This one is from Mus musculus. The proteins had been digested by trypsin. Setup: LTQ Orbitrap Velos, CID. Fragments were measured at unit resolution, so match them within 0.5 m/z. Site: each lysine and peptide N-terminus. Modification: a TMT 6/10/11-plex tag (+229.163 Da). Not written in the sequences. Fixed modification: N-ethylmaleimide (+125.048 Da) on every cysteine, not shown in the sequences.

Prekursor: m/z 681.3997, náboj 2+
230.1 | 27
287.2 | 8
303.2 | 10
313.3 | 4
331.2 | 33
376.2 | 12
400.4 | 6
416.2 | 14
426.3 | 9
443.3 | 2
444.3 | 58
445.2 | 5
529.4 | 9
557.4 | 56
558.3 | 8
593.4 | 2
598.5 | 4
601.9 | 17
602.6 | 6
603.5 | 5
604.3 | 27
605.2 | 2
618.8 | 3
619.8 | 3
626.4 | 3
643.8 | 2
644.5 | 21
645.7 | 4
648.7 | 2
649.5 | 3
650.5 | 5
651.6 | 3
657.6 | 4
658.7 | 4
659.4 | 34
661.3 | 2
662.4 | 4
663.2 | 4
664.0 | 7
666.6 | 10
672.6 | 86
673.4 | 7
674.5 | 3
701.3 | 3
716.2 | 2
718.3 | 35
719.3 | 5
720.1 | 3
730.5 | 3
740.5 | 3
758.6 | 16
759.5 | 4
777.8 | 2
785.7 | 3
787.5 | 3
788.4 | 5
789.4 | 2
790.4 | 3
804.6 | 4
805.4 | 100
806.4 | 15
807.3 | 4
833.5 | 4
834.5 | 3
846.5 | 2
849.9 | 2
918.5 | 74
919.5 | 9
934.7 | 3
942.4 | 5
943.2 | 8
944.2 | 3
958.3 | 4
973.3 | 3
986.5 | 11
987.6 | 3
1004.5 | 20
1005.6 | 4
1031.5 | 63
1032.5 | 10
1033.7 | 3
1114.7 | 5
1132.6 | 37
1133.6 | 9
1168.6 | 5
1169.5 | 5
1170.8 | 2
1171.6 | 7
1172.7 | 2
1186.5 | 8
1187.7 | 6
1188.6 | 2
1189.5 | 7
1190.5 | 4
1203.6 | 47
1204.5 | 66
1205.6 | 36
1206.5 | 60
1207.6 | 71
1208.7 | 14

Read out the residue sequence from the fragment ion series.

Neutral mass 1360.785 Da (precursor m/z 681.3997, 2+).

y ladder as read from the C-terminus, with water plus a proton (19.018) as the base:
y1 376.2: +357.2 = K(+229.16)
y2 604.3: +228.1 = C(+125.05)
y3 718.3: +114.0 = N
y4 805.4: +87.1 = S
y5 918.5: +113.1 = L/I
y6 1031.5: +113.0 = L/I
Last y ion to MH+: 330.3 = T with the terminal +229.16

From the N-terminus, the b series, with one proton (1.007) as its origin:
b1 331.2: +330.2 = T with the terminal +229.16
b2 444.3: +113.1 = L/I
b3 557.4: +113.1 = L/I
b4 644.5: +87.1 = S
b5 758.6: +114.1 = N
b6 986.5: +227.9 = C(+125.05)
Delta mass, final b ion to full peptide (MH+ minus water): 357.3 = K(+229.16)

The spectrum matches TLLSNCK, whose calculated mass is 1360.779 Da. Caveat: nothing in these steps tells L from I.

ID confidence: 99%
Fragment matches: [(303.2, "a1"), (331.2, "b1"), (376.2, "y1"), (416.2, "a2"), (426.3, "b2-H2O"), (444.3, "b2"), (445.2, "b2 iso1"), (529.4, "a3"), (557.4, "b3"), (558.3, "b3 iso1"), (604.3, "y2"), (605.2, "y2 iso1"), (626.4, "b4-H2O"), (644.5, "b4"), (672.6, "parent-H2O++"), (701.3, "y3-NH3"), (718.3, "y3"), (719.3, "y3 iso1"), (740.5, "b5-H2O"), (758.6, "b5"), (759.5, "b5 iso1"), (787.5, "y4-H2O"), (788.4, "y4-NH3"), (789.4, "y4-NH3 iso1"), (805.4, "y4"), (806.4, "y4 iso1"), (918.5, "y5"), (919.5, "y5 iso1"), (986.5, "b6"), (987.6, "b6 iso1"), (1031.5, "y6"), (1032.5, "y6 iso1")]